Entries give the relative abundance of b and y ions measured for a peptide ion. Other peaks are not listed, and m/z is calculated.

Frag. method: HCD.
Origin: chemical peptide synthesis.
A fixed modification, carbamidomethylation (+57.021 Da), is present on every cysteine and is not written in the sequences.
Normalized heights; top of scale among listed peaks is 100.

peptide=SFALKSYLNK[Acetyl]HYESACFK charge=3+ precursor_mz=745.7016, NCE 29
147.113 27 y1+
235.108 57 b2+
294.181 23 y2+
306.145 100 b3+
419.229 4 b4+
454.212 6 y3+
521.227 17 y8++
525.249 6 y4+
606.279 16 y9++
612.281 15 y5+
663.301 7 y10++
666.359 7 b11++
719.843 15 y11++
741.324 16 y6+
797.419 5 b7+
801.375 17 y12++
844.891 51 y13++
891.446 6 b15++
904.387 38 y7+
908.938 54 y14++
910.503 5 b8+
965.480 26 y15++
971.462 5 b16++
1000.999 31 y16++

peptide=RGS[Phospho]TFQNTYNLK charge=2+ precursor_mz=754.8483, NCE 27
147.113 94 y1+
214.130 49 b2+
260.197 100 y2+
374.240 87 y3+
379.155 12 b6++
381.128 21 b3+
482.176 8 b4+
486.700 40 b8++
537.303 43 y4+
568.232 14 b9++
625.253 17 b10++
629.244 24 b5+
638.351 27 y5+
681.796 54 b11++
752.394 41 y6+
757.303 51 b6+
871.346 43 b7+
880.452 22 y7+
972.393 38 b8+
1027.521 26 y8+
1128.568 46 y9+
1135.457 41 b9+
1249.500 100 b10+
1295.567 21 y10+
1362.584 51 b11+

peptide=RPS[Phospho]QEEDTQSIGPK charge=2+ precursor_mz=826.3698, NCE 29
244.166 15 y2+
254.161 100 b2+
301.187 36 y3+
414.271 7 y4+
501.303 5 y5+
730.409 19 y7+
807.303 4 b6+
845.436 8 y8+
922.330 7 b7+
974.479 7 y9+
1103.521 8 y10+
1231.580 11 y11+
1351.553 7 b11+
1398.578 55 y12+